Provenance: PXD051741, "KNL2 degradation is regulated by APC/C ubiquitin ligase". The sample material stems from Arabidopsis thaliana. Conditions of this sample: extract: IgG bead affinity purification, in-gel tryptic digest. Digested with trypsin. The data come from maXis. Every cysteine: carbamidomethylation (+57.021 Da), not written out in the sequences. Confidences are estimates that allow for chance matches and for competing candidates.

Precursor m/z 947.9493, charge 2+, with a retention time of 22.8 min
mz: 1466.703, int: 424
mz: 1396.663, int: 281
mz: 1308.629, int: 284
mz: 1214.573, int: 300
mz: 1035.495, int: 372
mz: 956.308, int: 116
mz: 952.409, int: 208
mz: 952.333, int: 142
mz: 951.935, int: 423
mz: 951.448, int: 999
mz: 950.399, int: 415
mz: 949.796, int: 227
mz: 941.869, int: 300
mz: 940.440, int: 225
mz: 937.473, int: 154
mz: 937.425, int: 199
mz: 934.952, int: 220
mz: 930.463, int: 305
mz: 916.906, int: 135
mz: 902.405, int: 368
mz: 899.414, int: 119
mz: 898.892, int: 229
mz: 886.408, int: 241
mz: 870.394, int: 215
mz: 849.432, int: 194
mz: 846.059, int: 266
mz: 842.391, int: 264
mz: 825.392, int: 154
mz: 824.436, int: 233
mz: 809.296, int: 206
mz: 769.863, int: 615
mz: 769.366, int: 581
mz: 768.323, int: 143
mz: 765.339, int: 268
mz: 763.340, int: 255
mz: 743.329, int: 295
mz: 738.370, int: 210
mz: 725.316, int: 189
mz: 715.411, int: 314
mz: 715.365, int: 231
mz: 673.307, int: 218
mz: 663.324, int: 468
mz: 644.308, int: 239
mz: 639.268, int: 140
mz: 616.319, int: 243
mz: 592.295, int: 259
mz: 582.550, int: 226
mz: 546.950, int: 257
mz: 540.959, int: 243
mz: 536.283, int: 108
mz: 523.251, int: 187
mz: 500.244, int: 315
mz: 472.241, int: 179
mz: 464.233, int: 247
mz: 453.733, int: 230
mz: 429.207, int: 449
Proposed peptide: AASAQASSSVGESVAQTSEK
ID confidence: probable
Molecular formula: C75H127N23O34
Monoisotopic mass: 1893.8916 Da
Explained intensity: 26%
Bond coverage: 8 of 19
Measured neutral mass: 1893.884 Da
Residues the ladder does not order: A1-Q5, S8-V10, G11-E12, S13-V14, T17-K20
Peak assignments: 429.207 b5; 464.233 y4; 500.244 b6; 592.295 y5; 663.324 y6; 743.329 b9-H2O; 842.391 b10-H2O; 849.432 y8; 899.414 b11-H2O; 1035.495 y10; 1214.573 b14-H2O; 1308.629 y13; 1466.703 y15